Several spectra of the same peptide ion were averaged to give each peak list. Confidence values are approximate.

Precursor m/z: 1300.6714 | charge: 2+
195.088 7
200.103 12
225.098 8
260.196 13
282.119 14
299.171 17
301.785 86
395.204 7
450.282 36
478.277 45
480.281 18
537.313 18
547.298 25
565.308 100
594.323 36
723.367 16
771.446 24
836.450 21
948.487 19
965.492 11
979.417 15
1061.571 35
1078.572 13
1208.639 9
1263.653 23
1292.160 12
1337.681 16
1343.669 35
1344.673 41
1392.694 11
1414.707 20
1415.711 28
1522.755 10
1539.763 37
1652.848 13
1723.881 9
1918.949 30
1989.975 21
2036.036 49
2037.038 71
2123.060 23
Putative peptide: VAIGHSPNTAIFEGQLELENGYIK
Confidence: 0.99
Molecular formula: C117H182N30O37
Theoretical neutral mass: 2599.3282 Da
Explained intensity: 72%
Cleavages seen: 14 of 23
From protein: Thioredoxin reductase (trxB, P0A9P4)
Organism: Escherichia coli
Peaks accounted for: 565.308 [b6]; 2037.038 [y18 13C]; 2036.036 [y18]; 478.277 [b5]; 1539.763 [y13]; 450.282 [a5]; 594.323 [y5]; 1061.571 [b11]; 547.298 [b6-H2O]; 2123.060 [y19]; 1263.653 [y11]; 836.450 [y7]; 1989.975 [b19-NH3]; 948.487 [b10]; 537.313 [a6]; 480.281 [y4]; 299.171 [int. GQL]; 1337.681 [b13]; 723.367 [y6]; 282.119 [int. GHS]; 1078.572 [y9]; 260.196 [y2]; 1652.848 [y14]; 1292.160 [prec-NH3^2]; 965.492 [y8]; 1392.694 [y12]; 1522.755 [b15]; 1208.639 [b12]; 1723.881 [y15]; 225.098 [int. HS]; 395.204 [int. IGHS]; 195.088 [int. GH]

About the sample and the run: Sample from Escherichia coli. Acquired with HCD fragmentation.